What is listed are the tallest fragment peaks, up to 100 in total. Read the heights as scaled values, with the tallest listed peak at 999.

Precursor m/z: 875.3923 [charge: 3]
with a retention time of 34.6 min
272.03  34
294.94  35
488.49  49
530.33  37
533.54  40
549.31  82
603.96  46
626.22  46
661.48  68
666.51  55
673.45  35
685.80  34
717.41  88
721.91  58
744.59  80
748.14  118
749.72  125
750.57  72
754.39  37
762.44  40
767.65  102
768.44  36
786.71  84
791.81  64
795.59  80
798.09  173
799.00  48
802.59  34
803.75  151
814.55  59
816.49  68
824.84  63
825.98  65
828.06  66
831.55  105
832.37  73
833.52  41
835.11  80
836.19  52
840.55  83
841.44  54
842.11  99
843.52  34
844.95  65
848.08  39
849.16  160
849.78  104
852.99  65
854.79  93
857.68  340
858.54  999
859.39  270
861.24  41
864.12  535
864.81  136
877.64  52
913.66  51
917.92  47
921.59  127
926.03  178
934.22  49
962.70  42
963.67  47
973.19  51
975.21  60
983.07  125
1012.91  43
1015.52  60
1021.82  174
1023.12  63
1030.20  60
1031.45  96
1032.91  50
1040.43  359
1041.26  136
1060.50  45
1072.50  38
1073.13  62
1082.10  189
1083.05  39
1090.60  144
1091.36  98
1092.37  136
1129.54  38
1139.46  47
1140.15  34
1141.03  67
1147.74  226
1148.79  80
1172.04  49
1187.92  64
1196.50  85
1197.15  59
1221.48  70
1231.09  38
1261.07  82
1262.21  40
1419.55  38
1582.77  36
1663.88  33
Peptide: DTNNTNNSDNTNNDKNVSISIDSK, probability 99%
Modifications: none; Monoisotopic mass: 2623.1594 Da; Bonds covered: 11 of 23; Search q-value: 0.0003; Protein: ABC-type transport system involved in cytochrome bd biosynthesis, ATPase and permease components (SAMN02745229_03159, A0A1M6BIA0); Taxon: Butyrivibrio fibrisolvens; Precursor neutral mass: 2623.155 Da; Order not shown by the fragments: D1-T2, N4-T5, S8-T11, D14-K15, N16-V17, S18-I19, S20-D22, S23-K24
Fragment ions: y19²⁺ = 1040.43, y21²⁺ = 1147.74, y17²⁺ = 926.03, y22³⁺ = 803.75, y7 = 749.72, y18²⁺ = 983.07, y13²⁺ = 717.41, b22²⁺ = 1196.50, y5 = 549.31, y7+i = 750.57, y9 = 962.70, b13 = 1419.55, b10-H2O = 1072.50, b8-H2O = 843.52

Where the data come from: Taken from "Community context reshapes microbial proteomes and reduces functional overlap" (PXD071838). The enzyme used for digestion was trypsin. The fragmentation method was CID. Expect fragment mass errors of up to 0.5 m/z.